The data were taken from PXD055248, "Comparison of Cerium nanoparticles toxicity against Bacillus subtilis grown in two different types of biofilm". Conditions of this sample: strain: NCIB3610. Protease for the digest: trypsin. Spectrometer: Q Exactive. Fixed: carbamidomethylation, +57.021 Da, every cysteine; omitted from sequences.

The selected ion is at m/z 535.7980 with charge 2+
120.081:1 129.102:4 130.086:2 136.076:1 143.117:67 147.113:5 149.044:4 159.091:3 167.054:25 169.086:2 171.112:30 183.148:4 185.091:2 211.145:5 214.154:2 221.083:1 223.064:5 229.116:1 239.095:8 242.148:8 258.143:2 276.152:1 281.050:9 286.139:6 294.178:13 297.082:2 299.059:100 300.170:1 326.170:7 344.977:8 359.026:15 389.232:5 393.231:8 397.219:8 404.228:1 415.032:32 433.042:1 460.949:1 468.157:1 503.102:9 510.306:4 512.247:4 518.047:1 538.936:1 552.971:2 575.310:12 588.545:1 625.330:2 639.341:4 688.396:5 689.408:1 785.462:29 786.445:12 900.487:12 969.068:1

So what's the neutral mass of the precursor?
1069.581 Da = 2 × (m/z − 1.00728).

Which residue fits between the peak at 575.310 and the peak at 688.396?
Between the peaks lies a gap of 113.086, matching leucine or isoleucine (L/I), for which the residue mass is 113.084.

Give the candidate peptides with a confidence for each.
GLDPLWIEK (near certain)

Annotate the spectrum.
y1-H2O at 129.102; y1-NH3 at 130.086; a2 at 143.117; y1 at 147.113; imm. W at 159.091; b2 at 171.112; a3 at 258.143; y2 at 276.152; b3 at 286.139; internal LDP at 326.170; y3 at 389.232; y6++ at 393.231; internal PLWI at 510.306; internal DPLW at 512.247; y4 at 575.310; y5 at 688.396; y6 at 785.462; y7 at 900.487

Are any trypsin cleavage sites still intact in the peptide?
The peptide contains none.